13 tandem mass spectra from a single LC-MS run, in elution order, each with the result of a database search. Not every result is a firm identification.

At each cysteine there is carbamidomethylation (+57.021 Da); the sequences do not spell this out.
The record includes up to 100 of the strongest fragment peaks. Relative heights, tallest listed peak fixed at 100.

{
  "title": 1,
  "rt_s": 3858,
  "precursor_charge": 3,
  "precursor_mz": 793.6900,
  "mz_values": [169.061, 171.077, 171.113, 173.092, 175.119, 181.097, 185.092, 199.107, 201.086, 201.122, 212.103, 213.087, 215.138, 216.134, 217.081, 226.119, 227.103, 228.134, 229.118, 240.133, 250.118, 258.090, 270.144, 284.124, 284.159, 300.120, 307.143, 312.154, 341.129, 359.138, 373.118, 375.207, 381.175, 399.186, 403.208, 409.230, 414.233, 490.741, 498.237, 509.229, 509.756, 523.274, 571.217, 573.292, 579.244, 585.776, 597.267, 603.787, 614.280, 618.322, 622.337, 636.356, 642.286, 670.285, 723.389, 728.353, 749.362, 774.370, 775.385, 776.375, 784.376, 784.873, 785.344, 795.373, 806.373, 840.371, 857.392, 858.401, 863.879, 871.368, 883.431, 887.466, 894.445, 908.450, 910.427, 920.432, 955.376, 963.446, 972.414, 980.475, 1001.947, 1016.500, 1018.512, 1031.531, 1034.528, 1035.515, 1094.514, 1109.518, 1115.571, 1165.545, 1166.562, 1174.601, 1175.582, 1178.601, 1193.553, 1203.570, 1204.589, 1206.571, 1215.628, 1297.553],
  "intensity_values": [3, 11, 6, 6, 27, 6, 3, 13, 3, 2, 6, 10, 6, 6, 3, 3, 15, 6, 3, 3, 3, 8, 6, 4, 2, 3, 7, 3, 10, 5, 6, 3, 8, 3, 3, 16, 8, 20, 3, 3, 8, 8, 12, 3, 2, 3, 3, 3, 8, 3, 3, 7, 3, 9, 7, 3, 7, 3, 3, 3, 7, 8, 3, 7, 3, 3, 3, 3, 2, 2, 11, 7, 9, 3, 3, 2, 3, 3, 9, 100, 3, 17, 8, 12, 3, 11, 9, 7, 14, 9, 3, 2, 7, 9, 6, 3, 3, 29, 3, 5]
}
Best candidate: EAPTCPDVSTNPEPCSLNPHR at M+1
Estimated confidence: strong, 90%
Other candidates: none
Matched peaks: 173.092 -> a2; 175.119 -> y1; 201.086 -> b2; 270.144 -> a3; 312.154 -> internal PDV; 341.129 -> internal PTC-H2O; 359.138 -> internal PTC; 373.118 -> internal CPD; 381.175 -> b4-H2O; 399.186 -> b4; 409.230 -> y3; 490.741 -> y8^2+; 523.274 -> y4; 571.217 -> internal PTCPD; 603.787 -> y10^2+; 614.280 -> internal PDVSTN; 636.356 -> y5; 670.285 -> internal PTCPDV; 723.389 -> y6; 795.373 -> y14-H2O^2+; 883.431 -> y7; 910.427 -> y16^2+; 963.446 -> y8-NH3; 980.475 -> y8; 1109.518 -> y9; 1206.571 -> y10

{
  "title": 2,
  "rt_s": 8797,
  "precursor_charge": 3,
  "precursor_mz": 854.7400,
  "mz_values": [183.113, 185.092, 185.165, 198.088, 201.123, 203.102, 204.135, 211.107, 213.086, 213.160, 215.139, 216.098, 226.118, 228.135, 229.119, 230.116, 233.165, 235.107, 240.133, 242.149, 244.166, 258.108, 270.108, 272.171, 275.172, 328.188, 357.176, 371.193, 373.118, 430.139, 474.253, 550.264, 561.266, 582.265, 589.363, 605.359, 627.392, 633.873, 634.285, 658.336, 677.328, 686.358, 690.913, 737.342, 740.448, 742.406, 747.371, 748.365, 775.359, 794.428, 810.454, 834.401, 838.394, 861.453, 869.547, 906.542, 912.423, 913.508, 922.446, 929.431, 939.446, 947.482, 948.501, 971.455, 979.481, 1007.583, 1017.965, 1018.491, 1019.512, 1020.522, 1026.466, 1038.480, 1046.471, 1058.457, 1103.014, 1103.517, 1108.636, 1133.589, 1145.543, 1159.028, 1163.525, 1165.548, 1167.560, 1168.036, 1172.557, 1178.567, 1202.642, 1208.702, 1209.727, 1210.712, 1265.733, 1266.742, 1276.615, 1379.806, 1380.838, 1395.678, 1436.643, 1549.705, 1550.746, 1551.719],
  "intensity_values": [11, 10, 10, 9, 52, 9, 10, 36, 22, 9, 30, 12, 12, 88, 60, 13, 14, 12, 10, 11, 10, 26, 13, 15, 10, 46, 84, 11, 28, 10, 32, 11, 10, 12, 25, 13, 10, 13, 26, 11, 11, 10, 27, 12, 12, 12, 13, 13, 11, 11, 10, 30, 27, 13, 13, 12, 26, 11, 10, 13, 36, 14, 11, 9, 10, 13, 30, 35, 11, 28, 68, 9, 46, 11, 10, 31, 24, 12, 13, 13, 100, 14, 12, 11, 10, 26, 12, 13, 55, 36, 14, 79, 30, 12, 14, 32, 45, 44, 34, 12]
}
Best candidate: VQELGPDCILCIHSTTSCFAPR at M+1
Estimated confidence: strong, 90%
Other candidates: none
Matched peaks: 211.107 -> b2-NH3; 228.135 -> b2; 270.108 -> internal GPD; 272.171 -> y2; 357.176 -> b3; 371.193 -> internal QEL; 373.118 -> internal PDC; 430.139 -> internal GPDC; 582.265 -> y10^2+; 737.342 -> y6; 775.359 -> y13^2+; 838.394 -> y7; 939.446 -> y8; 1017.965 -> y17^2+; 1026.466 -> y9; 1046.471 -> y18^2+; 1103.014 -> y19^2+; 1103.517 -> y19^2+ isotope; 1159.028 -> y20-NH3^2+; 1163.525 -> y10; 1276.615 -> y11; 1436.643 -> y12; 1549.705 -> y13

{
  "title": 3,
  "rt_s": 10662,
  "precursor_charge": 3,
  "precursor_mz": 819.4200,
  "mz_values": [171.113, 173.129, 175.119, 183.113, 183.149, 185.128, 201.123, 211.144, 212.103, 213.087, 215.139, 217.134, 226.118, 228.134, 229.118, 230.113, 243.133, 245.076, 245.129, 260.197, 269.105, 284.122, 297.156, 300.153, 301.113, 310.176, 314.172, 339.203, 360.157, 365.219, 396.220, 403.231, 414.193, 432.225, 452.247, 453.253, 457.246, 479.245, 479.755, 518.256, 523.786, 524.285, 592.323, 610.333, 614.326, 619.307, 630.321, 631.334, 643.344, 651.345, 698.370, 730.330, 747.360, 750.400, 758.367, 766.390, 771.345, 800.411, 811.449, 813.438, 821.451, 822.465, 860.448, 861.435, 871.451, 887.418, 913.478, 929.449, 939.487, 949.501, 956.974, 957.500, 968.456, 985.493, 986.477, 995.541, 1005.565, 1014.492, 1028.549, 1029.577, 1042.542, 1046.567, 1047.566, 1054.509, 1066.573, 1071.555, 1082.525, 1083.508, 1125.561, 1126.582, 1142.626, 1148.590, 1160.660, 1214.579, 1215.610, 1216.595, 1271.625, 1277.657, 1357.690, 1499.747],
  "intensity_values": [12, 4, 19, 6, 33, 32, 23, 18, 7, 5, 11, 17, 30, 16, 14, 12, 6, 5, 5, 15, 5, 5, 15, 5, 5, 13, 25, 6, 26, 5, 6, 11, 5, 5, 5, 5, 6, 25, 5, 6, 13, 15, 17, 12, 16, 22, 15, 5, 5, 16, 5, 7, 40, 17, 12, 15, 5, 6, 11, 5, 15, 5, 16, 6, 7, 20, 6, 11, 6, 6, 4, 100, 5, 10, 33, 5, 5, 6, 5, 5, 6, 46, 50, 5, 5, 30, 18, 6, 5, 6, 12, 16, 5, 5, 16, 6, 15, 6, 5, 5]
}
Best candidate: KANDITDEVLDGLNPIQTDVER at M+1
Estimated confidence: strong, 90%
Other candidates: none
Matched peaks: 175.119 -> y1; 183.113 -> b2-NH3; 297.156 -> b3-NH3; 301.113 -> internal AND; 339.203 -> internal PIQ; 403.231 -> y3; 479.245 -> y8^2+; 518.256 -> y4; 524.285 -> b5-H2O; 619.307 -> y5; 643.344 -> b6; 730.330 -> y6-NH3; 747.360 -> y6; 758.367 -> b7; 860.448 -> y7; 887.418 -> b8; 939.487 -> y8-H2O; 957.500 -> y8; 968.456 -> b9-H2O; 986.477 -> b9; 1054.509 -> y9-NH3; 1071.555 -> y9; 1082.525 -> b10-NH3; 1214.579 -> b11; 1271.625 -> b12

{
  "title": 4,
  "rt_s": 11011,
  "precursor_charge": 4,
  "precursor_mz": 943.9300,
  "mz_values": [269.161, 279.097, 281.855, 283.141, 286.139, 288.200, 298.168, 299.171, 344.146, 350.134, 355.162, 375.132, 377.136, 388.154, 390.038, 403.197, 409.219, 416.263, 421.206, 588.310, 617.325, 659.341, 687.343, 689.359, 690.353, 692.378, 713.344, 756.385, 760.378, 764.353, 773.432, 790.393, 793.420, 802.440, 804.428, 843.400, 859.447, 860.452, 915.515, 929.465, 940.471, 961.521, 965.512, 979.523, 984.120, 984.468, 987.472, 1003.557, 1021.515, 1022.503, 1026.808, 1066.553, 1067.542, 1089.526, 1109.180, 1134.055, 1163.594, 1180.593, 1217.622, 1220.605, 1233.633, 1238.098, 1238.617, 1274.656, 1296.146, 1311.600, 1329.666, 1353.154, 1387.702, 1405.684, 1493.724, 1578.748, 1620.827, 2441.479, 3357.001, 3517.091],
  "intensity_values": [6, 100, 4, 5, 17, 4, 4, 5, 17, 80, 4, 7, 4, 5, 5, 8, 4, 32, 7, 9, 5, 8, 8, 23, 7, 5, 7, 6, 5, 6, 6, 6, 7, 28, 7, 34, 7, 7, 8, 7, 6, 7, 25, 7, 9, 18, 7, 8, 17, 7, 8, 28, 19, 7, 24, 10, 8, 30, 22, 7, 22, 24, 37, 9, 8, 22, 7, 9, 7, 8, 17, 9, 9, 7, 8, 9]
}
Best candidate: YDAVDMQDMNNPLSHYWISSSHNTYLTGDQLR at M+1
Estimated confidence: moderate, 80%
Other candidates: none
Matched peaks: 279.097 -> b2; 286.139 -> internal DAV; 288.200 -> y2; 350.134 -> b3; 375.132 -> internal DMQ; 416.263 -> y3; 588.310 -> y5; 689.359 -> y6; 802.440 -> y7; 965.512 -> y8; 1066.553 -> y9; 1089.526 -> y18^2+; 1180.593 -> y10; 1238.098 -> y21^2+; 1578.748 -> y14

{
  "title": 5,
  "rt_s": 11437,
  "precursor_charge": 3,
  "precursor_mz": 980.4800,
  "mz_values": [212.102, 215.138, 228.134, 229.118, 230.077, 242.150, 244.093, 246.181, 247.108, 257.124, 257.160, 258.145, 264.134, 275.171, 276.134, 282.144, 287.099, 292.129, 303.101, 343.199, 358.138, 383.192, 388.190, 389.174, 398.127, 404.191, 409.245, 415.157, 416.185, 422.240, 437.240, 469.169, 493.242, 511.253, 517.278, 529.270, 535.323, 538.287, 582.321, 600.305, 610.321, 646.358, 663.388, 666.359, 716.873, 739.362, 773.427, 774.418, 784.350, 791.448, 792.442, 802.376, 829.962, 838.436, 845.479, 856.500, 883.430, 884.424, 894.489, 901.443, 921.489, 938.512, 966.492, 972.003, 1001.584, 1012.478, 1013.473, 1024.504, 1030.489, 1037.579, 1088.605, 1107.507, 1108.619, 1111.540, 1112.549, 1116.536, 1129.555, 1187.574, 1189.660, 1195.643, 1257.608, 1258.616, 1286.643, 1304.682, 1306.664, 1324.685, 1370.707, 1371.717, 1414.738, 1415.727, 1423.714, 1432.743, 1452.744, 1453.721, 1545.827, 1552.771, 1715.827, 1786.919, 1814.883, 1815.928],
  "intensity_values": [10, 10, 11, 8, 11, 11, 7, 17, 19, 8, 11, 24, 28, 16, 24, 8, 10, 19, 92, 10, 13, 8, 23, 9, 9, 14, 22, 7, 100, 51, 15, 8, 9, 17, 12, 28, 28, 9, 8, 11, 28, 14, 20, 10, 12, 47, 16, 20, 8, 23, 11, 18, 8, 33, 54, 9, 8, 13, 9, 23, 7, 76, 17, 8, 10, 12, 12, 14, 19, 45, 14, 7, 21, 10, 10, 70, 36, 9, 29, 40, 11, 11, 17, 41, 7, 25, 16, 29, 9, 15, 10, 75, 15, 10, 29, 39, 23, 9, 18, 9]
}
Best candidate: QYPPSTQVEVQNDGAESAVFQQLFQK at M+1
Estimated confidence: strong, 90%
Other candidates: none
Matched peaks: 244.093 -> internal DGA; 257.160 -> y2-H2O; 258.145 -> y2-NH3; 264.134 -> a2; 275.171 -> y2; 282.144 -> internal PPS; 287.099 -> internal NDG; 292.129 -> b2; 358.138 -> internal QND; 383.192 -> internal PPST; 404.191 -> internal FQQ; 415.157 -> internal QNDG; 422.240 -> y3; 511.253 -> internal PPSTQ; 517.278 -> internal FQQL; 535.323 -> y4; 610.321 -> internal PPSTQV; 646.358 -> y5-NH3; 663.388 -> y5; 774.418 -> y6-NH3; 784.350 -> b7-H2O; 791.448 -> y6; 802.376 -> b7; 883.430 -> b8-H2O; 884.424 -> b8-NH3; 901.443 -> b8; 921.489 -> y7-NH3; 938.512 -> y7; 1012.478 -> b9-H2O; 1013.473 -> b9-NH3; 1030.489 -> b9; 1037.579 -> y8; 1108.619 -> y9; 1111.540 -> b10-H2O; 1112.549 -> b10-H2O isotope; 1129.555 -> b10; 1195.643 -> y10; 1257.608 -> b11; 1258.616 -> b11 isotope; 1306.664 -> y11-H2O; 1324.685 -> y11; 1452.744 -> y13

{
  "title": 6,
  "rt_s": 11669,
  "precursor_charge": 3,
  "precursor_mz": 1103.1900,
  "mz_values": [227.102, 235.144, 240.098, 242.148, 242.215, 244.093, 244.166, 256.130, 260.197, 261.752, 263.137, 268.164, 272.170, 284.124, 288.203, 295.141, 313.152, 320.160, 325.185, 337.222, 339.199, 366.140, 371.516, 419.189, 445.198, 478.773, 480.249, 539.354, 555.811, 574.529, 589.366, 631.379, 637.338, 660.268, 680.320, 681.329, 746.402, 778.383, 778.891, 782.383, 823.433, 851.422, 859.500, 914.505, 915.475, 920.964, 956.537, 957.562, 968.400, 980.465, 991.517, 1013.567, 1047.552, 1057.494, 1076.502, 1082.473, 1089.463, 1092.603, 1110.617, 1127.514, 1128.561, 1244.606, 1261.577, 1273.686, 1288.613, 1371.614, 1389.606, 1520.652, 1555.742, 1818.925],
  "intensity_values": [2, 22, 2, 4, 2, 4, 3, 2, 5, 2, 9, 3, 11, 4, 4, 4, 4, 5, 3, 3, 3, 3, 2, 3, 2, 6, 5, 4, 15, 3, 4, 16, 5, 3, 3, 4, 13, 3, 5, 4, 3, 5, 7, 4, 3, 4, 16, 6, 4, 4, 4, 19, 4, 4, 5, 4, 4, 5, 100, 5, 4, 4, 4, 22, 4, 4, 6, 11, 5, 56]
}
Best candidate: YVGFDSWDKYQMGDQNVYPGPIDNSGLLK at M+1
Estimated confidence: moderate, 80%
Other candidates: YVGFDSWDKYQMGDQN[+0.9840]VYPGPIDNSGLLK [very weak, 5%]
Matched peaks for the first candidate: 235.144 -> a2; 244.093 -> internal DQ; 260.197 -> y2; 263.137 -> b2; 268.164 -> internal GPI; 320.160 -> b3; 419.189 -> internal VGFD; 478.773 -> y9^2+; 480.249 -> internal PGPID; 555.811 -> y11^2+; 631.379 -> y6; 637.338 -> y12^2+; 746.402 -> y7; 859.500 -> y8; 956.537 -> y9; 1013.567 -> y10; 1092.603 -> y11-H2O; 1110.617 -> y11; 1273.686 -> y12; 1371.614 -> b11-H2O; 1389.606 -> b11; 1520.652 -> b12

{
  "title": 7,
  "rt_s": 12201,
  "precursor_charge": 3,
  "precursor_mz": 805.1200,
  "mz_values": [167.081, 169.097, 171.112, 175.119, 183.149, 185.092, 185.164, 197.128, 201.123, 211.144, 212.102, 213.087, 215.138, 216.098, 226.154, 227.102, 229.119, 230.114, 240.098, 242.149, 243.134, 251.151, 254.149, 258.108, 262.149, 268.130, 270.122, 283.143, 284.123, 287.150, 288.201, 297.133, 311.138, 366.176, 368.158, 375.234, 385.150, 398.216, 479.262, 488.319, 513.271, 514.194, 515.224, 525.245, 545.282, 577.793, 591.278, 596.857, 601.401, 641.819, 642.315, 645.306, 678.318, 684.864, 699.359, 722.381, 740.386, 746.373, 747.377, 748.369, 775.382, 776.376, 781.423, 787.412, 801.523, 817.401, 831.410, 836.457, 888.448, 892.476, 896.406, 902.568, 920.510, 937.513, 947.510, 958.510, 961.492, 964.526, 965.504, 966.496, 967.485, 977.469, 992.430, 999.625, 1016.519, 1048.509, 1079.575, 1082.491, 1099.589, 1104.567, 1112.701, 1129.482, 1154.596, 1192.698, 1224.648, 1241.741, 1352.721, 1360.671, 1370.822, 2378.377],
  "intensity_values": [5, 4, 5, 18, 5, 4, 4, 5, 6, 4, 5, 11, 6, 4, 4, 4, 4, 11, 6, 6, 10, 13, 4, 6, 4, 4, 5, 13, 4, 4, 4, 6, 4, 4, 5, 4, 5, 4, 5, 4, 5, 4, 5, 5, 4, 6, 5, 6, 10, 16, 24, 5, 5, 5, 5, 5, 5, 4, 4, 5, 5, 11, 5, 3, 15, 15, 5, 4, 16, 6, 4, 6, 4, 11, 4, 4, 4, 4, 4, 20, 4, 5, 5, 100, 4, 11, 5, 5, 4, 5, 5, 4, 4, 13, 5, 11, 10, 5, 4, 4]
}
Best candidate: QWLDLHLHQEIPTSLLILSR at M+1
Estimated confidence: strong, 90%
Other candidates: none
Matched peaks: 175.119 -> y1; 262.149 -> y2; 287.150 -> a2; 297.133 -> b2-H2O; 366.176 -> internal DLH; 375.234 -> y3; 479.262 -> internal LDLH; 488.319 -> y4; 513.271 -> b8-H2O^2+; 525.245 -> b4-H2O; 577.793 -> b9-NH3^2+; 601.401 -> y5; 641.819 -> b10-H2O^2+; 642.315 -> b10-NH3^2+; 747.377 -> b12-NH3^2+; 775.382 -> b6-H2O; 776.376 -> b6-NH3; 801.523 -> y7; 902.568 -> y8; 999.625 -> y9; 1112.701 -> y10; 1241.741 -> y11

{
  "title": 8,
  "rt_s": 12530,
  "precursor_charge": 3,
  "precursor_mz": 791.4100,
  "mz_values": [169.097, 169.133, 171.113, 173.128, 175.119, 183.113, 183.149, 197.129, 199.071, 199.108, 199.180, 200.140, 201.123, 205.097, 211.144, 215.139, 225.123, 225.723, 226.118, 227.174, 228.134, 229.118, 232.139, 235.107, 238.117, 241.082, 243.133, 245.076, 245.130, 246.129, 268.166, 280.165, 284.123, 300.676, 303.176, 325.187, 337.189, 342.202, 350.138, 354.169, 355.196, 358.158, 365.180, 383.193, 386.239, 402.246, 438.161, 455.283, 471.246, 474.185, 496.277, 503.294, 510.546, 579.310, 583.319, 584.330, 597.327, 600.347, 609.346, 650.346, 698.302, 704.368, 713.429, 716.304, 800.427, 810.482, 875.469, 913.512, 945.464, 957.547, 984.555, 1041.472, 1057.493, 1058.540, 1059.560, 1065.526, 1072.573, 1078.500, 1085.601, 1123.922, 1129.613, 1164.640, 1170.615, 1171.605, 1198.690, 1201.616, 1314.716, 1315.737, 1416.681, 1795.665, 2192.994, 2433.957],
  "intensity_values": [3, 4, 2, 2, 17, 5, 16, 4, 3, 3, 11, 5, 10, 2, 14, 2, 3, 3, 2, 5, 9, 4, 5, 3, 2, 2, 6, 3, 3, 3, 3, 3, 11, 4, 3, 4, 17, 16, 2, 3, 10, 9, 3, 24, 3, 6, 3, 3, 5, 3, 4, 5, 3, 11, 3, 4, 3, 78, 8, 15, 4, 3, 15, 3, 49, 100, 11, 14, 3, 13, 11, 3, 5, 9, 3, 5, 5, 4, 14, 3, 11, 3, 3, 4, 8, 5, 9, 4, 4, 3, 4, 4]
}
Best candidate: LLDIESQEELEDFPLPTVQR at M+1
Estimated confidence: strong, 90%
Other candidates: none
Matched peaks: 171.113 -> internal PT-CO; 173.128 -> internal TV-CO; 175.119 -> y1; 183.113 -> internal TV-H2O; 183.149 -> internal PL-CO; 199.108 -> internal PT; 199.180 -> a2; 200.140 -> internal VQ-CO; 201.123 -> internal TV; 211.144 -> internal PL; 215.139 -> internal IE-CO; 225.123 -> internal IE-H2O; 227.174 -> b2; 228.134 -> internal VQ; 229.118 -> internal LD; 243.133 -> internal IE; 245.076 -> internal ED; 245.130 -> internal FP; 300.676 -> y5^2+; 303.176 -> y2; 342.202 -> b3; 358.158 -> internal DIE; 402.246 -> y3; 455.283 -> b4; 471.246 -> internal LDIE; 474.185 -> internal ESQE; 503.294 -> y4; 583.319 -> y5-NH3; 584.330 -> b5; 600.347 -> y5; 713.429 -> y6; 810.482 -> y7; 957.547 -> y8; 1057.493 -> b9; 1072.573 -> y9; 1201.616 -> y10; 1314.716 -> y11

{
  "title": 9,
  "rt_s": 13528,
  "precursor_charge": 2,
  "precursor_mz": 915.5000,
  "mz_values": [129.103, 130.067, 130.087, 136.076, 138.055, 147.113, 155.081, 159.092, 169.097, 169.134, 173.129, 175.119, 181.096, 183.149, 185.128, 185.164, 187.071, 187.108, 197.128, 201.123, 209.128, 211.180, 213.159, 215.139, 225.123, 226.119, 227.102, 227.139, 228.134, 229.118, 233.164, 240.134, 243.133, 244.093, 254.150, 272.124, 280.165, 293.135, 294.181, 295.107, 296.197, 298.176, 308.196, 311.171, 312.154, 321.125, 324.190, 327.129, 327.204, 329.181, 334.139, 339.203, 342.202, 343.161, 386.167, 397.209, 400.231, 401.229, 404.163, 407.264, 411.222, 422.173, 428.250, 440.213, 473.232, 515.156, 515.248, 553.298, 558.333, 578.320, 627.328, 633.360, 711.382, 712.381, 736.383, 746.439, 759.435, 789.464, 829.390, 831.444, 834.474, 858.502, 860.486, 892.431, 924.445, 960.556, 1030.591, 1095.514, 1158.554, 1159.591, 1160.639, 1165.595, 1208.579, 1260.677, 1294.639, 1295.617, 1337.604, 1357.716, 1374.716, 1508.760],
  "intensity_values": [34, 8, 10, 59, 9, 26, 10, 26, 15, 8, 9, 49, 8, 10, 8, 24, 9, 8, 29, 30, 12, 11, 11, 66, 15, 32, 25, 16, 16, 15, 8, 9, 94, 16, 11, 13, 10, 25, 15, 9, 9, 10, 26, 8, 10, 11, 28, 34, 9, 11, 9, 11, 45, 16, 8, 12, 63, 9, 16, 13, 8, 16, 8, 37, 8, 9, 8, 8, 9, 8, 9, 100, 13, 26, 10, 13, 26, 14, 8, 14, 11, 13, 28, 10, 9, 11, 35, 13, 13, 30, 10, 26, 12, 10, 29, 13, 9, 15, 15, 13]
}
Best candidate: ELVLN[+0.9840]TEGINLPELFK
Estimated confidence: weak, 55%
Other candidates: ELVLNTEGINLPELFK at M+1 [weak, 45%]
Either deamidation, or the instrument picked a heavier isotope.
Matched peaks for the first candidate: 129.103 -> y1-H2O; 130.087 -> y1-NH3; 147.113 -> y1; 215.139 -> a2; 225.123 -> b2-H2O; 243.133 -> b2; 294.181 -> y2; 324.190 -> b3-H2O; 342.202 -> b3; 407.264 -> y3; 633.360 -> y5; 736.383 -> y13-NH3^2+; 746.439 -> y6; 860.486 -> y7; 1030.591 -> y9; 1260.677 -> y11

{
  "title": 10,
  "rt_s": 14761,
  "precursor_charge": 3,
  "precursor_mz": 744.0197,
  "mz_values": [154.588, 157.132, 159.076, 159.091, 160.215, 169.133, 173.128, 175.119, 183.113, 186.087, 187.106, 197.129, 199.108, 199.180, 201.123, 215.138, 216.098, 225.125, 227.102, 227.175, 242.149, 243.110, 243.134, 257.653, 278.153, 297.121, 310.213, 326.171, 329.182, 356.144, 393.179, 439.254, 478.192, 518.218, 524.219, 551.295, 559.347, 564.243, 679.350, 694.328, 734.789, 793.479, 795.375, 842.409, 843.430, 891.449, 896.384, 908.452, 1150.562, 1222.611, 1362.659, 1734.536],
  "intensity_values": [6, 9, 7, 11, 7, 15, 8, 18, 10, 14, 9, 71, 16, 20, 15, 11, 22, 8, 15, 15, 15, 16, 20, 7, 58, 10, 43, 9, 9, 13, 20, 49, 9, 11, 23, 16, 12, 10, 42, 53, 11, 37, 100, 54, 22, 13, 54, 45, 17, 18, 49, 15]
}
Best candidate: YSGSQMEILANQLTGLMDMK
Estimated confidence: strong, 90%
Other candidates: none
Matched peaks: 278.153 -> y2; 393.179 -> y3; 524.219 -> y4; 694.328 -> y6; 795.375 -> y7; 896.384 -> b8; 908.452 -> y8; 1150.562 -> y10

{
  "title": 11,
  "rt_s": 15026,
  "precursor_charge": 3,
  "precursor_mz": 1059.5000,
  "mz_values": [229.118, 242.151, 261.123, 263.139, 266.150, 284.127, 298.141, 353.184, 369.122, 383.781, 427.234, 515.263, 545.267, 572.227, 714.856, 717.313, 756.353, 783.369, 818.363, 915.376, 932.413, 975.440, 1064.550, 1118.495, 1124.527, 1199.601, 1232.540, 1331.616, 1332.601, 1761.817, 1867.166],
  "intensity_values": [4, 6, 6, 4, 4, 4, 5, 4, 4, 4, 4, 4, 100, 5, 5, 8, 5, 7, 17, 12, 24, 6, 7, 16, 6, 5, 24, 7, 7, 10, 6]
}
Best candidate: NVEGTWLWINNSPVSFVNWNTGDPSGER at M+1
Estimated confidence: moderate, 65%
Other candidates: NVEGTWLWIN[+0.9840]NSPVSFVNWNTGDPSGER [very weak, 10%]; NVEGTWLWINN[+0.9840]SPVSFVNWNTGDPSGER [very weak, 10%]; N[+0.9840]VEGTWLWINNSPVSFVNWNTGDPSGER [very weak, 5%]
Matched peaks for the first candidate: 229.118 -> internal VE; 545.267 -> y5; 717.313 -> y7; 783.369 -> b7-NH3; 818.363 -> y8; 915.376 -> y9-NH3; 932.413 -> y9; 1118.495 -> y10; 1232.540 -> y11; 1331.616 -> y12; 1761.817 -> y16

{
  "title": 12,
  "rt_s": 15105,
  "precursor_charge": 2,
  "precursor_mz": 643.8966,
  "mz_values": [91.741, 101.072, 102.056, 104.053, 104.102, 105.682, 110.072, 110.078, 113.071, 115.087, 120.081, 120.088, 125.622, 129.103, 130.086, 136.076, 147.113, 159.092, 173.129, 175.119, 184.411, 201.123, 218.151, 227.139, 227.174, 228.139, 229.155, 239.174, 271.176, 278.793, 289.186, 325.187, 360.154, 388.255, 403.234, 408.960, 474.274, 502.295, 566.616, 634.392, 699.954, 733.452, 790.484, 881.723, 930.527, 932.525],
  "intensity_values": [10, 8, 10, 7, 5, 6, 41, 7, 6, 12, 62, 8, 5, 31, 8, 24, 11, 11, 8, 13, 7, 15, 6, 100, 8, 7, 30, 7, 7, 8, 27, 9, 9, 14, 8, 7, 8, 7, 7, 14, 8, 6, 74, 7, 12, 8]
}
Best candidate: [+43.0058]-ALLRGVFVVAAK
Estimated confidence: strong, 90%
Other candidates: none
Matched peaks: 120.081 -> imm F; 129.103 -> y1-H2O; 130.086 -> y1-NH3; 147.113 -> y1; 201.123 -> y2-NH3; 218.151 -> y2; 228.139 -> b2; 271.176 -> y3-H2O; 289.186 -> y3; 388.255 -> y4; 403.234 -> internal GVFV; 634.392 -> y6; 733.452 -> y7; 790.484 -> y8

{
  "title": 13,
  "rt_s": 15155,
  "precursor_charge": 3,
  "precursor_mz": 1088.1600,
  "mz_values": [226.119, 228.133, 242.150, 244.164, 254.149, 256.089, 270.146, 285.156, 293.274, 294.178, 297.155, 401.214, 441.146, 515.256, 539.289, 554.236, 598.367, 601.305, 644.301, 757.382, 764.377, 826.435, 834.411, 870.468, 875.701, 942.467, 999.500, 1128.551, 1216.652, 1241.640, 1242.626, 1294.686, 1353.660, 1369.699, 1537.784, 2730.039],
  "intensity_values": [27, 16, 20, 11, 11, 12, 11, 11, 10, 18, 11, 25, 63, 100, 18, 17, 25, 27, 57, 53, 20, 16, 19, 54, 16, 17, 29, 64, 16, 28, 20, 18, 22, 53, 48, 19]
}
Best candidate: MAVDALEYDESAEDAN[+0.9840]PAGALEEILENPER
Estimated confidence: weak, 50%
Other candidates: MAVDALEYDESAEDANPAGALEEILENPER at M+1 [weak, 40%]
Either deamidation, or the instrument picked a heavier isotope.
Matched peaks for the first candidate: 226.119 -> internal PAG; 242.150 -> internal GAL; 297.155 -> internal PAGA; 401.214 -> y3; 515.256 -> y4; 601.305 -> b6; 644.301 -> y5; 757.382 -> y6; 870.468 -> y7; 999.500 -> y8; 1128.551 -> y9; 1241.640 -> y10; 1369.699 -> y12; 1537.784 -> y14

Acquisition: Sample origin: Homo sapiens. Sample conditions: material: colon mucosa biopsy (sigmoid); clinical group: ulcerative colitis (non-inflamed tissue); method: nanoLC C18, Q Exactive Plus, positive DDA, label-free. Proteolysis was carried out with trypsin. Acquired with HCD fragmentation.